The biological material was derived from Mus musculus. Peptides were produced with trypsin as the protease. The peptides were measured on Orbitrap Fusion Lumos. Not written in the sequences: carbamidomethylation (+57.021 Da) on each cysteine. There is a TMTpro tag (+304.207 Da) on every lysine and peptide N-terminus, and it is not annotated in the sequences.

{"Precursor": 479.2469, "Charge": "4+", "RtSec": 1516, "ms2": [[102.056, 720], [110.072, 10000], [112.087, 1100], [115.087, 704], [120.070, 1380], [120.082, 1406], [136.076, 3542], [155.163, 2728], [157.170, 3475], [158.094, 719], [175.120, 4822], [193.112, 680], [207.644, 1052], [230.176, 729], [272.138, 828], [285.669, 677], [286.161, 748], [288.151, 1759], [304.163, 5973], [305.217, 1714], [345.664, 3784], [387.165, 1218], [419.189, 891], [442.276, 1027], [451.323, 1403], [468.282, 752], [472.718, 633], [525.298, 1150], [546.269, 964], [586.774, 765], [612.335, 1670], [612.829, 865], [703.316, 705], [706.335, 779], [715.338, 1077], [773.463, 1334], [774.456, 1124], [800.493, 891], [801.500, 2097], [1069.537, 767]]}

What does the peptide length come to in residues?
13 residues.

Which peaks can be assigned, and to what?
y1 (175.120), y2 (304.163), y3 (419.189), y4++ (288.151), y5++ (345.664), b1 (468.282), b2 (525.298), b3 (612.335), b8++ (612.829), y1-NH3 (158.094), y7-NH3++ (472.718), y9-NH3++ (586.774), y12-NH3++ (715.338), int. DR (272.138), int. DRD (387.165), immonium E (102.056), immonium R-NH3 (112.087), immonium Y (136.076), cleaved tag (305.217)

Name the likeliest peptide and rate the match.
1. YGSIIDRDDRDER (99%)

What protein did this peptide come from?
RNA-binding protein 5 (Rbm5, Q91YE7), residues 16 to 28.

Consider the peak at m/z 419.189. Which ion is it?
That's y3 at m/z 419.189, in other words the last 3 residues (DER), charge 1+.

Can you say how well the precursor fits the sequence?
By calculation the m/z is 479.2464, which means an error of +1.1 ppm.

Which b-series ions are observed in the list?
b1, b2, b3 and b8.